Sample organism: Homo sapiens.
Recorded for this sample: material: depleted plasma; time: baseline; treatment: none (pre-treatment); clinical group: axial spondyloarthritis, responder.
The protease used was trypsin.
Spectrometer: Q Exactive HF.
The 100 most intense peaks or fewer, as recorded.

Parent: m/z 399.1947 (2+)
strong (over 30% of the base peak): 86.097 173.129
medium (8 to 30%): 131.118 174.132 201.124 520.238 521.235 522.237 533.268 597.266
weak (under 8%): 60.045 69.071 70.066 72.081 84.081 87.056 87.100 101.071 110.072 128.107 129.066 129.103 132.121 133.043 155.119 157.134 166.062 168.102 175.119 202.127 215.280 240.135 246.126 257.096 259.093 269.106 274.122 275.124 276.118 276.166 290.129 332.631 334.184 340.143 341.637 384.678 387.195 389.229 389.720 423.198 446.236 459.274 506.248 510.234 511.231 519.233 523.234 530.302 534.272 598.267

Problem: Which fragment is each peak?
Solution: 60.045: a1, 86.097: immonium L/I, 87.100: immonium L/I 13C, 173.129: a2, 174.132: a2 13C, 175.119: y1, 201.124: b2, 202.127: b2 13C, 276.166: y2, 290.129: y5-H2O²⁺, 423.198: y3, 446.236: y4-CH4SO, 510.234: y4, 533.268: y5-CH4SO, 534.272: y5-CH4SO 13C, 597.266: y5, 598.267: y5 13C

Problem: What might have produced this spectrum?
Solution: SLSSM(ox)TR, fairly high, 95%

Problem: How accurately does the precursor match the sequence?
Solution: Error -0.1 ppm vs. calculated m/z 399.1947.

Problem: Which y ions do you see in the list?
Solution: y1, y2, y3, y4 and y5.

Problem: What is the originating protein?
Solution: Coagulation factor XII (F12, P00748), residues 366 to 372.

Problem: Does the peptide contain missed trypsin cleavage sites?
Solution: Count: 0.